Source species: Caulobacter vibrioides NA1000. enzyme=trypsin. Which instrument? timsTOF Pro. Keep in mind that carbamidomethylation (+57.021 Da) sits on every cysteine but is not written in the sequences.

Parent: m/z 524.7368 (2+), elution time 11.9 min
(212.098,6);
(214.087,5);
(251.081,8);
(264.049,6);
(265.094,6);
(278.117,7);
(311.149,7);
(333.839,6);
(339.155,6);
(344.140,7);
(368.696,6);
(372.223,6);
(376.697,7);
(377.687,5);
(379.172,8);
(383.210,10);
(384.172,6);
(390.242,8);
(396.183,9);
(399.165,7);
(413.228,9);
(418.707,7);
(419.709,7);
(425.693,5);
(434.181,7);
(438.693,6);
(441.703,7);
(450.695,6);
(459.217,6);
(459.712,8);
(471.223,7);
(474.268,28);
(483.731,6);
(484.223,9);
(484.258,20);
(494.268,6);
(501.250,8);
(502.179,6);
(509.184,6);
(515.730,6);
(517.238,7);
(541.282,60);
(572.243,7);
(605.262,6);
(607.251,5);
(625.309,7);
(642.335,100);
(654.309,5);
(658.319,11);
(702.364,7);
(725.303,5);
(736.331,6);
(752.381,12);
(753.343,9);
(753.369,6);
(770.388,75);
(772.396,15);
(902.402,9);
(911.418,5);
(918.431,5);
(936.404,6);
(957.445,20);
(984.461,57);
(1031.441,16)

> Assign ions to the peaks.
y6 = 642.335 | y7 = 770.388 | y5 = 541.282 | y4 = 484.258 | y7-H2O = 752.381 | y3 = 413.228 | y7-H2O^2+ = 376.697 | y6-NH3 = 625.309 | y7-NH3 = 753.369 | y8^2+ = 459.217 | parent-H2O^2+ = 515.730 | y8-NH3^2+ = 450.695

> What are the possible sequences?
MM[Oxidation]QTGATHR, fairly confident or M[Oxidation]MQTGATHR, doubtful

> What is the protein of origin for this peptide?
Elongation factor 4 (lepA, B8H2Z7), residues 230 to 238.

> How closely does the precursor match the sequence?
Calculated m/z: 524.7368; error: +0.1 ppm.

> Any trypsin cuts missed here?
It has none.